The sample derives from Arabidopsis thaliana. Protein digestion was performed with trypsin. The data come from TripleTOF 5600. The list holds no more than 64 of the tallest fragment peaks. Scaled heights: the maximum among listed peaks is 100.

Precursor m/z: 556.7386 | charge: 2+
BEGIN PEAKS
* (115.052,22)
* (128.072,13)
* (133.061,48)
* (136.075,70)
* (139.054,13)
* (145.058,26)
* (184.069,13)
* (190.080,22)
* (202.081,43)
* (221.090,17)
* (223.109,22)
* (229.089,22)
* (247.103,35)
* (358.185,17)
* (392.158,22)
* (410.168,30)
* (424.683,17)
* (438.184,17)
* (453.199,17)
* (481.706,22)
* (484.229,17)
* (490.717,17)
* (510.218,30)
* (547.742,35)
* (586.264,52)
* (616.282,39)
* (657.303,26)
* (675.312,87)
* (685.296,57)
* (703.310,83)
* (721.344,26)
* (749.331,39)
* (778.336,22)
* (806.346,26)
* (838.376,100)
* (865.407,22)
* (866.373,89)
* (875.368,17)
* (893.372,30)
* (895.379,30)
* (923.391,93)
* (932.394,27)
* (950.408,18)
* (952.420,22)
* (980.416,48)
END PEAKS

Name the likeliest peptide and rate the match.
GSRGGSGGSYGGGG
Estimated probability: 99%

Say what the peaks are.
133.061: y2, 190.080: y3, 247.103: y4, 410.168: y5, 145.058: b2, 358.185: b4, 616.282: b8, 703.310: b9, 866.373: b10, 923.391: b11, 980.416: b12, 490.717: b12++, 950.408: y12-H2O, 484.229: b6-H2O, 685.296: b9-H2O, 424.683: b10-H2O++, 453.199: b11-H2O++, 481.706: b12-H2O++, 510.218: b13-H2O++, 675.312: a9, 838.376: a10, 952.420: a12, 547.742: prec-H2O++, 202.081: internal GGS, 221.090: internal YG, 136.075: Imm-Y

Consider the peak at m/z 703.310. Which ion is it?
Ion: b9. m/z: 703.310. Corresponds to the first 9 residues (GSRGGSGGS), charge 1+.

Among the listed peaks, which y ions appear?
y2, y3, y4 and y5.